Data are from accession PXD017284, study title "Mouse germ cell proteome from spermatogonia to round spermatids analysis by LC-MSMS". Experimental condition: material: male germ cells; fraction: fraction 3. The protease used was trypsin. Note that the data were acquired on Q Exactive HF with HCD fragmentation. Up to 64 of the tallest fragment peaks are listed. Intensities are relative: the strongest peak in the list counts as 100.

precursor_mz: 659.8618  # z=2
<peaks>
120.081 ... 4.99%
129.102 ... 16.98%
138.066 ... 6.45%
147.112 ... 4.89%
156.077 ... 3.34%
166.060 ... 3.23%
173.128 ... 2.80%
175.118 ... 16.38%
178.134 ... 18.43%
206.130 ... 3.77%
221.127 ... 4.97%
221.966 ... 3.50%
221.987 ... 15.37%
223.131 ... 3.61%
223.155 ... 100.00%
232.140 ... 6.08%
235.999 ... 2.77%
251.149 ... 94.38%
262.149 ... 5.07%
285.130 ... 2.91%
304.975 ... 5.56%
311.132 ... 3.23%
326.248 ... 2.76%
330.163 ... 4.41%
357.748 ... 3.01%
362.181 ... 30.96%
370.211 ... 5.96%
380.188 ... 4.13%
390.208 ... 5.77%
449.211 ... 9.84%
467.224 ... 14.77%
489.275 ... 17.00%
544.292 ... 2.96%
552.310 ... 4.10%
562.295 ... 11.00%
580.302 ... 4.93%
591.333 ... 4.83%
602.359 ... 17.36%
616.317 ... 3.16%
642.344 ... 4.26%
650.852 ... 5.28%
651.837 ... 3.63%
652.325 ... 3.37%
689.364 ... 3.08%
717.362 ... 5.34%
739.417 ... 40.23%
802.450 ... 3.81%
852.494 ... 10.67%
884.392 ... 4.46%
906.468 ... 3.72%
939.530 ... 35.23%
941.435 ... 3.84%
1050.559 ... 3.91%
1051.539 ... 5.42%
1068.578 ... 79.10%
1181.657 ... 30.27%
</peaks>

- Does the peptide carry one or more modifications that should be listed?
  No, nothing to report.

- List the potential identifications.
  HLESIHIVQSR
Probability: 0.99

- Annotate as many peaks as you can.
  y1 (175.118) | a2 (223.155) | b2 (251.149) | y2 (262.149) | LES internal (330.163) | b3-H2O (362.181) | y6 2+ (370.211) | b3 (380.188) | y3 (390.208) | b4-H2O (449.211) | b4 (467.224) | y4 (489.275) | a5 (552.310) | b5-H2O (562.295) | b5 (580.302) | y10 2+ (591.333) | y5 (602.359) | precursor-H2O 2+ (650.852) | a6 (689.364) | b6 (717.362) | y6 (739.417) | y7 (852.494) | y8 (939.530) | y9-H2O (1050.559) | y9-NH3 (1051.539) | y9 (1068.578) | y10 (1181.657)

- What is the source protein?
  Meiosis-specific coiled-coil domain-containing protein MEIOC (Meioc, A2AG06), residues 856 to 866.